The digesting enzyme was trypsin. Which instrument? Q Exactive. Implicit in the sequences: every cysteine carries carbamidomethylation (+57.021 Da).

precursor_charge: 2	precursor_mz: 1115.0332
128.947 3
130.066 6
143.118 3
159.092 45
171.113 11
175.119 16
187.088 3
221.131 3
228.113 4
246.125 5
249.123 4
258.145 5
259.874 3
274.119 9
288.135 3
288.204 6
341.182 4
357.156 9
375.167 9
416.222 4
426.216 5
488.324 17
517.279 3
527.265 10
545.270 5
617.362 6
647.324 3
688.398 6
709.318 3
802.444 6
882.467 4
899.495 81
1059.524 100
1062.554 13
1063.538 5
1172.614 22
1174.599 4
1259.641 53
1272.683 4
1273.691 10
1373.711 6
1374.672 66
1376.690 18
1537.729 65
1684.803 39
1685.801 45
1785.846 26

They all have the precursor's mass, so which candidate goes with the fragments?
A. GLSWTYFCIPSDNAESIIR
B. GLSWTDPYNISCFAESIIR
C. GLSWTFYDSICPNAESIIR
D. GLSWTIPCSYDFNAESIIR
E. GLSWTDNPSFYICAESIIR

Selected: C, GLSWTFYDSICPNAESIIR. The b and y ions that match come to 12 for A, 10 for B, 17 for C, 11 for D and 10 for E.

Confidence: 99%
Fragment matches: a2+ at 143.118; imm(W) at 159.092; b2+ at 171.113; y1+ at 175.119; internal-TF-CO at 221.131; internal-SW-CO at 246.125; internal-TF at 249.123; b3+ at 258.145; internal-SW at 274.119; internal-WT at 288.135; y2+ at 288.204; internal-SWT-H2O at 357.156; internal-SWT at 375.167; b4-H2O+ at 426.216; y4+ at 488.324; a5+ at 517.279; b5-H2O+ at 527.265; b5+ at 545.270; y5+ at 617.362; y6+ at 688.398; y7+ at 802.444; y8-NH3+ at 882.467; y8+ at 899.495; y9+ at 1059.524; y10+ at 1172.614; y11+ at 1259.641; y12+ at 1374.672; y13+ at 1537.729; y14+ at 1684.803; y14+ 13C at 1685.801; y15+ at 1785.846